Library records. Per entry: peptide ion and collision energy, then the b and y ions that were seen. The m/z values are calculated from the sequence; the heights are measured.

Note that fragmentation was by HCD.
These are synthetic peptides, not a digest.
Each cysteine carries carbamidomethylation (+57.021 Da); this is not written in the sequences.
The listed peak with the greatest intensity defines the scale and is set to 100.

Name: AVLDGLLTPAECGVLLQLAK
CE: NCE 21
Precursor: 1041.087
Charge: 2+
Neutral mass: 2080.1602
| ProductMz | I(rel) | label |
| ---: | ---: | ---: |
| 331.234 | 4 | y3 |
| 456.245 | 9 | b5 |
| 459.293 | 9 | y4 |
| 569.329 | 26 | b6 |
| 682.413 | 30 | b7 |
| 685.461 | 4 | y6 |
| 783.461 | 52 | b8 |
| 899.493 | 17 | y17²⁺ |
| 956.035 | 35 | y18²⁺ |
| 1298.714 | 100 | y12 |
| 1399.761 | 43 | y13 |
| 1512.845 | 22 | y14 |

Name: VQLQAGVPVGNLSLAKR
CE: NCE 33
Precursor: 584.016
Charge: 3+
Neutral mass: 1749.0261
| ProductMz | I(rel) | label |
| ---: | ---: | ---: |
| 175.119 | 16 | y1 |
| 228.134 | 69 | b2 |
| 287.687 | 1 | y5²⁺ |
| 303.214 | 2 | y2 |
| 341.218 | 15 | b3 |
| 344.229 | 1 | y6²⁺ |
| 374.251 | 4 | y3 |
| 429.761 | 5 | y8²⁺ |
| 469.277 | 10 | b4 |
| 479.296 | 5 | y9²⁺ |
| 487.335 | 5 | y4 |
| 527.822 | 88 | y10²⁺ |
| 540.314 | 2 | b5 |
| 574.367 | 21 | y5 |
| 577.356 | 4 | y11²⁺ |
| 597.336 | 4 | b6 |
| 605.867 | 6 | y12²⁺ |
| 641.385 | 10 | y13²⁺ |
| 687.451 | 8 | y6 |
| 696.404 | 10 | b7 |
| 705.415 | 3 | y14²⁺ |
| 761.957 | 7 | y15²⁺ |
| 801.494 | 7 | y7 |
| 858.516 | 38 | y8 |
| 957.584 | 10 | y9 |
| 1054.637 | 100 | y10 |
| 1153.705 | 2 | y11 |
| 1210.727 | 5 | y12 |
| 1281.764 | 6 | y13 |

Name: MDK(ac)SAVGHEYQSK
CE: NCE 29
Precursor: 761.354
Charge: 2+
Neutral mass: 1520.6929
| ProductMz | I(rel) | label |
| ---: | ---: | ---: |
| 147.113 | 17 | y1 |
| 234.145 | 30 | y2 |
| 247.075 | 5 | b2 |
| 362.203 | 9 | y3 |
| 417.180 | 56 | b3 |
| 504.212 | 17 | b4 |
| 509.751 | 5 | y9²⁺ |
| 525.267 | 28 | y4 |
| 553.267 | 10 | y10²⁺ |
| 575.249 | 13 | b5 |
| 638.320 | 72 | y11²⁺ |
| 644.785 | 4 | b11²⁺ |
| 654.309 | 18 | y5 |
| 674.318 | 11 | b6 |
| 695.833 | 40 | y12²⁺ |
| 791.368 | 19 | y6 |
| 848.390 | 100 | y7 |
| 868.398 | 12 | b8 |
| 947.458 | 49 | y8 |
| 997.441 | 13 | b9 |
| 1018.495 | 40 | y9 |
| 1105.527 | 68 | y10 |
| 1160.504 | 17 | b10 |
| 1275.633 | 9 | y11 |
| 1288.563 | 14 | b11 |

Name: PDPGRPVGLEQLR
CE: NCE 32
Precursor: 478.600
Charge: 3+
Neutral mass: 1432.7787
| ProductMz | I(rel) | label |
| ---: | ---: | ---: |
| 175.119 | 2 | y1 |
| 213.087 | 8 | b2 |
| 416.262 | 2 | y3 |
| 545.304 | 1 | y4 |
| 562.830 | 4 | y10²⁺ |
| 611.357 | 100 | y11²⁺ |
| 668.870 | 6 | y12²⁺ |
| 715.410 | 2 | y6 |
| 911.531 | 7 | y8 |

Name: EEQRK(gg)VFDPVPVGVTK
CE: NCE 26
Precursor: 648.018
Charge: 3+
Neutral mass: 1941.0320
| ProductMz | I(rel) | label |
| ---: | ---: | ---: |
| 147.113 | 2 | y1 |
| 248.160 | 4 | y2 |
| 259.092 | 4 | b2 |
| 300.689 | 8 | y6²⁺ |
| 393.199 | 2 | b5²⁺ |
| 398.750 | 23 | y8²⁺ |
| 404.250 | 4 | y4 |
| 442.733 | 14 | b6²⁺ |
| 456.263 | 3 | y9²⁺ |
| 503.319 | 1 | y5 |
| 516.267 | 8 | b7²⁺ |
| 529.798 | 1 | y10²⁺ |
| 543.252 | 2 | b4 |
| 573.781 | 30 | b8²⁺ |
| 600.372 | 100 | y6 |
| 622.307 | 5 | b9²⁺ |
| 671.841 | 25 | b10²⁺ |
| 699.440 | 6 | y7 |
| 778.451 | 3 | y13²⁺ |
| 785.390 | 3 | b5 |
| 796.493 | 76 | y8 |
| 842.481 | 6 | y14²⁺ |
| 847.947 | 1 | b14²⁺ |
| 884.458 | 10 | b6 |
| 911.520 | 25 | y9 |
| 1031.527 | 7 | b7 |
| 1058.588 | 22 | y10 |
| 1146.554 | 20 | b8 |
| 1157.656 | 1 | y11 |
| 1342.675 | 2 | b10 |

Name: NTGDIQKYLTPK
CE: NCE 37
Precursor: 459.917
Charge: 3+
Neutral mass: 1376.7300
| ProductMz | I(rel) | label |
| ---: | ---: | ---: |
| 147.113 | 24 | y1 |
| 216.098 | 6 | b2 |
| 244.166 | 100 | y2 |
| 345.213 | 26 | y3 |
| 375.231 | 2 | y6²⁺ |
| 388.146 | 1 | b4 |
| 439.261 | 1 | y7²⁺ |
| 458.297 | 8 | y4 |
| 495.803 | 4 | y8²⁺ |
| 553.316 | 3 | y9²⁺ |
| 581.827 | 2 | y10²⁺ |
| 621.361 | 18 | y5 |
| 749.456 | 11 | y6 |
| 877.514 | 5 | y7 |